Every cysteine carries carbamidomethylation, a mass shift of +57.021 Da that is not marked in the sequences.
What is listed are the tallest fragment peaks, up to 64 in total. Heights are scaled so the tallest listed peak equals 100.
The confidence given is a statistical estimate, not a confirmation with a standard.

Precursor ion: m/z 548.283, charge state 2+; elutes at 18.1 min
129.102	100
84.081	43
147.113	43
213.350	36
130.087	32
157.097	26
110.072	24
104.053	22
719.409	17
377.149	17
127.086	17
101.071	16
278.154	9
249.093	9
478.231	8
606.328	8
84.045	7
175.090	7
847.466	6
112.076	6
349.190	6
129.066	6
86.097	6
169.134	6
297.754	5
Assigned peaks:
  147.113 y1
  278.154 y2
  349.190 y3
  478.231 y4
  606.328 y5
  719.409 y6
  847.466 y7
  249.093 b2
  377.149 b3
  129.102 y1-H2O
  130.087 y1-NH3
  84.045 imm. E-H2O
  84.081 imm. K-NH3
  86.097 imm. L/I
  101.071 imm. Q
  104.053 imm. M
ID: M(+15.99)TQLKEAMK
Chance of being right: 99%
Other candidates: n/a
Elemental formula: C45H82N12O15S2 | Monoisotopic mass: 1094.5464 Da | Intensity explained: 72% | Bond coverage: 7 of 8

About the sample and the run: Sample source (organism): Dreissena polymorpha. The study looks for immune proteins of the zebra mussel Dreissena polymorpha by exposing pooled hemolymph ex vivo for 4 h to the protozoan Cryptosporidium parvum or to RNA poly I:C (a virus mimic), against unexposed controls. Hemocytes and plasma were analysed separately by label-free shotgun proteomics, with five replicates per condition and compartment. Protein digestion was performed with trypsin. The measurements were made on Q Exactive HF.